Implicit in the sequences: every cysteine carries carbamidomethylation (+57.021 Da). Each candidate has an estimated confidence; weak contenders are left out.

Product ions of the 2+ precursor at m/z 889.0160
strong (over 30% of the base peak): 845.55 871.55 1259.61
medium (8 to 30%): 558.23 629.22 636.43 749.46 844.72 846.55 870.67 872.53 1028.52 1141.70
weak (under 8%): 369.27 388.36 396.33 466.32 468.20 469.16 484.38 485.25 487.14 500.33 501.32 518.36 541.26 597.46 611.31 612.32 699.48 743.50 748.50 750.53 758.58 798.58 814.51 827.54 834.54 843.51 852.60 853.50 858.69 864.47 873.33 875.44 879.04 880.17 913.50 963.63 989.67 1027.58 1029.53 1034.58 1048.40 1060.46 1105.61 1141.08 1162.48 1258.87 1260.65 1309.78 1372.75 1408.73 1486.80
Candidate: K[+6.0201]GVNLPGAAVDLPAVSEK[+6.0201]
Confidence in the match: very high
Other possibilities: none found
Formula: C66[13C]12H133N21O25
Calculated mass: 1776.0184 Da
Mass error: -0.5 ppm
Bonds covered: 9 of 17
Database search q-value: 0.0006
Protein's organism: Mus musculus
Measured neutral mass: 1776.017 Da
Peak assignments: 369.27 is y3; 388.36 is b4-NH3; 468.20 is y4; 500.33 is b5-H2O; 501.32 is b5-NH3; 518.36 is b5; 597.46 is b6-H2O; 636.43 is y6; 743.50 is b8; 749.46 is y7; 750.53 is y7 M+1; 814.51 is b9; 864.47 is y8; 880.17 is precursor-H2O²⁺; 913.50 is b10; 963.63 is y9; 1028.52 is b11; 1029.53 is b11 M+1; 1034.58 is y10; 1141.70 is b12; 1259.61 is y13; 1260.65 is y13 M+1; 1309.78 is b14; 1372.75 is y14; 1408.73 is b15

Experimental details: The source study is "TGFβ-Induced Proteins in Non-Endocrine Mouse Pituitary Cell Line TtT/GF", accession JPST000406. The biological source of the sample is Mus musculus. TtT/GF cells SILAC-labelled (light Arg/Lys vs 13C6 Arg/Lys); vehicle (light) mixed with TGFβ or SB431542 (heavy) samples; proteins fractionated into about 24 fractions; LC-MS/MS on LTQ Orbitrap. Experimental condition: strain: TtT/GF; material: cultured cells; silac mix: vehicle (light) and SB431542 TGFβ receptor I inhibitor (heavy); fraction: fraction 11. Digestion enzyme: trypsin. Instrument: LTQ Orbitrap. Expect fragment mass errors of up to 0.5 m/z.